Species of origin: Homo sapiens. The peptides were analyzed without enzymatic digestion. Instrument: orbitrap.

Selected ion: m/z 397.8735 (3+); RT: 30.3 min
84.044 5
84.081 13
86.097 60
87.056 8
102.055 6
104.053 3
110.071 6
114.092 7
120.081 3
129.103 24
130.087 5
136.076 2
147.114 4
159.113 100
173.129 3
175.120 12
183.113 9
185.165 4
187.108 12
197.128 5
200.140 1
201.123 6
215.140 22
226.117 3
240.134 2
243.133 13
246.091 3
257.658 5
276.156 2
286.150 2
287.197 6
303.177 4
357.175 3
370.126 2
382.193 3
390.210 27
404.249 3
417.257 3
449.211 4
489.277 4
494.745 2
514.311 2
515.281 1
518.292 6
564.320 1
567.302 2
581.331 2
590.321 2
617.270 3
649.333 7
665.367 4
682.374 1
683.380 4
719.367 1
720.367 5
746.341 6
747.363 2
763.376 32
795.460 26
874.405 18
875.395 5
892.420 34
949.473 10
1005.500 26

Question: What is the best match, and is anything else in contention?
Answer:
1. SVIENMNKEK: 0.99

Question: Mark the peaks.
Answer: 147.114 (y1 +K); 276.156 (y2 +E); 404.249 (y3 +K); 518.292 (y4 +N); 649.333 (y5 +M); 763.376 (y6 +N); 382.193 (y6 2+); 892.420 (y7 +E); 1005.500 (y8 +I); 187.108 (b2 +SV); 129.103 (y1-H2O); 130.087 (y1-NH3); 746.341 (y6-NH3); 874.405 (y7-H2O); 875.395 (y7-NH3); 494.745 (y8-NH3 2+); 159.113 (a2); 215.140 (internal IE-CO); 243.133 (internal IE); 246.091 (internal NM); 357.175 (internal IEN); 84.044 (Imm-E-H2O); 84.081 (Imm-K-NH3); 86.097 (Imm-L/I); 87.056 (Imm-N); 102.055 (Imm-E); 104.053 (Imm-M)

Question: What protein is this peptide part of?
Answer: Ankycorbin (RAI14, Q9P0K7), residues 585 to 594.

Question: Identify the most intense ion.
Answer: m/z 159.113 corresponds to a2, i.e. the first 2 residues (SV), charge 1+, minus CO.